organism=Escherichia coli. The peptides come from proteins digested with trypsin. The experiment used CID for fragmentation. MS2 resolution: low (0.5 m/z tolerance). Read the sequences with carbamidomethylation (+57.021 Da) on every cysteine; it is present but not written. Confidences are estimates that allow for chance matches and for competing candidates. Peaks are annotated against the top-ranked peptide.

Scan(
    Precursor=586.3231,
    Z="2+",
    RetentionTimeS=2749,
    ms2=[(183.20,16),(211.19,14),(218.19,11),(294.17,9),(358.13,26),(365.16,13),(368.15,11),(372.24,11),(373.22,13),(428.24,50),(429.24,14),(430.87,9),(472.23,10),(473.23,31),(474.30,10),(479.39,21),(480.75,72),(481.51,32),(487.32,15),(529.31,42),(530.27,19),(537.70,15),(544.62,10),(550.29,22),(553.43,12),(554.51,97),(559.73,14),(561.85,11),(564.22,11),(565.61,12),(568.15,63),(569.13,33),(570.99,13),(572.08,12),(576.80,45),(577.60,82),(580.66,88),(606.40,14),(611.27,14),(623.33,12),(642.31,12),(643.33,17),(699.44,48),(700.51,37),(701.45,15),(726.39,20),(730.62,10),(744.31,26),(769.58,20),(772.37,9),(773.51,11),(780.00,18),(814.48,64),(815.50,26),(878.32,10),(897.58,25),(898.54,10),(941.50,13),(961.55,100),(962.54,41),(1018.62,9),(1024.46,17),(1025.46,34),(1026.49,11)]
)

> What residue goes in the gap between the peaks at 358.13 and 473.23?
The observed gap, 115.10, agrees with the residue mass of aspartate (D), 115.03.

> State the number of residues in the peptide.
The peptide has 11 residues.

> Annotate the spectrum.
218.19 -> y2+ | 428.24 -> y4+ | 529.31 -> y5+ | 642.31 -> y6+ | 699.44 -> y7+ | 814.48 -> y8+ | 961.55 -> y9+ | 211.19 -> b2+ | 358.13 -> b3+ | 473.23 -> b4+ | 643.33 -> b6+ | 744.31 -> b7+ | 1025.46 -> b10+ | 726.39 -> b7-H2O+ | 183.20 -> a2+ | 577.60 -> parent-H2O++ | 429.24 -> y4+ M+1 | 474.30 -> b4+ M+1 | 815.50 -> y8+ M+1 | 962.54 -> y9+ M+1 | 1026.49 -> b10+ M+1

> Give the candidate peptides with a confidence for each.
PIM[+15.9949]DGLTPIAK
Confidence in the match: 0.99
Also possible: nothing close

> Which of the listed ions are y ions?
y2, y4, y5, y6, y7, y8 and y9.